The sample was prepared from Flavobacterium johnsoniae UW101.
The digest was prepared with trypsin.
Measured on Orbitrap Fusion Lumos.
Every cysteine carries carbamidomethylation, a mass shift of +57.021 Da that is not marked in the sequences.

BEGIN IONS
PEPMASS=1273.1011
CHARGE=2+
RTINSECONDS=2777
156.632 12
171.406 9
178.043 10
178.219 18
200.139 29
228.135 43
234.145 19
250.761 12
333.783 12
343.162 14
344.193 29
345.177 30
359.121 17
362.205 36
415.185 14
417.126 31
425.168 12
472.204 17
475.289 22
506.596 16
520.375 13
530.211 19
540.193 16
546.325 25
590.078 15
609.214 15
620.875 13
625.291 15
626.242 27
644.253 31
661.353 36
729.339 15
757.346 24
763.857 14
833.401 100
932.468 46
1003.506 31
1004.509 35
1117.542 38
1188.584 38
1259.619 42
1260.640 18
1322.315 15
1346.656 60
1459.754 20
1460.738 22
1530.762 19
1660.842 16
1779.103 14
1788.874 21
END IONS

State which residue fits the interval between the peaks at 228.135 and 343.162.
Peak-to-peak difference 115.027; matches aspartate (D), residue mass 115.027.

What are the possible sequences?
NLDEGDIEEALSAANAVGDDAIQSK (99%)

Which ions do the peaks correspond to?
y2	234.145
y3	362.205
y4	475.289
y5	546.325
y6	661.353
y8	833.401
y9	932.468
y10	1003.506
y11	1117.542
y12	1188.584
y13	1259.619
y14	1346.656
y18	1788.874
b2	228.135
b3	343.162
b4	472.204
b6	644.253
y3-H2O	344.193
y3-NH3	345.177
b6-H2O	626.242
a2	200.139
internal GDDA	359.121
internal LDEG	415.185
internal DEGD	417.126
y10 iso1	1004.509